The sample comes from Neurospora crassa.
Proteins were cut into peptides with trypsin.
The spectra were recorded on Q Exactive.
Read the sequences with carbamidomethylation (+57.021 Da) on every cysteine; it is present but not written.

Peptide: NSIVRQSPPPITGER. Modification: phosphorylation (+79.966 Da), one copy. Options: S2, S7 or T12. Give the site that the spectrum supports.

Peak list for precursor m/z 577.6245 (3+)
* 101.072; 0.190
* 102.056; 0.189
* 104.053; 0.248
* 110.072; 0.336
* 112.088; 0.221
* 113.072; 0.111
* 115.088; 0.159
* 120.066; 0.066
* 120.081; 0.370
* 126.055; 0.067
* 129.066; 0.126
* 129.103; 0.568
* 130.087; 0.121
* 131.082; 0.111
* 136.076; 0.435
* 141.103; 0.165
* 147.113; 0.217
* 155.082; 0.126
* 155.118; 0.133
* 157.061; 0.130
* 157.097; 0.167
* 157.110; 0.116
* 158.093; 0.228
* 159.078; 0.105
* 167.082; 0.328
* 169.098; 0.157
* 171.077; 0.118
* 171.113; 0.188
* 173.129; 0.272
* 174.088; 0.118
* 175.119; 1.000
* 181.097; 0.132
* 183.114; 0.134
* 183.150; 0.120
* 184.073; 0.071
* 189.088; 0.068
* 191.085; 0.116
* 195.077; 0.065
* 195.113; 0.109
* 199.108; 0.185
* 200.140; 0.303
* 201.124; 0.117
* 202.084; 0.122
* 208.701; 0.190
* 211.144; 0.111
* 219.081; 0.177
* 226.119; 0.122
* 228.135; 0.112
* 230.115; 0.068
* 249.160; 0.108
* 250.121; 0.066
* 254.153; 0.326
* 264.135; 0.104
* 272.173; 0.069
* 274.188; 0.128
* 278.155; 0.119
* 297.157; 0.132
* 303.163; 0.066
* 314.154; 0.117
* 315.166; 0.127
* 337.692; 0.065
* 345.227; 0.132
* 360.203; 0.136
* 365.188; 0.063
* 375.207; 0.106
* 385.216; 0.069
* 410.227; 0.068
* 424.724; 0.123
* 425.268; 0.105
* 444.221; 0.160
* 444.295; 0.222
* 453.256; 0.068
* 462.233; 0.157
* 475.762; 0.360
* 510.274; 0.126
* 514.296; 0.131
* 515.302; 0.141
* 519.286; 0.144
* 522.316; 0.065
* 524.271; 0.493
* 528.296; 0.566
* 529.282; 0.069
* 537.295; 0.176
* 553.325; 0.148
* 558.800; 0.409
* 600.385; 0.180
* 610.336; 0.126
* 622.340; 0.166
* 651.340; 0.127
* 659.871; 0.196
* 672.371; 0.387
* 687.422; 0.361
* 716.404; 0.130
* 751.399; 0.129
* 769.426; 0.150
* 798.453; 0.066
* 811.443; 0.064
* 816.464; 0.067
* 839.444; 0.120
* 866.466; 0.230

Agreement with b2 at 202.084 and b3 at 315.166 is found for S7 but not for S2. Supporting ion data: y4 at 462.233, y6 at 672.371 and y8 at 866.466. Fit: S7, not T12. With the modification at S7, the peptide reads NSIVRQS(ph)PPPITGER.

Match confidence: firm, 99%
Ions assigned:
175.119 → y1
181.097 → y3++
462.233 → y4
672.371 → y6
769.426 → y7
385.216 → y7++
866.466 → y8
202.084 → b2
315.166 → b3
157.110 → y1-H2O
158.093 → y1-NH3
444.221 → y4-H2O
751.399 → y7-H2O
610.336 → y11-H3PO4++
659.871 → y12-H3PO4++
716.404 → y13-H3PO4++
184.073 → b2-H2O
297.157 → b3-H2O
174.088 → a2
101.072 → imm Q
102.056 → imm E
112.088 → imm R-NH3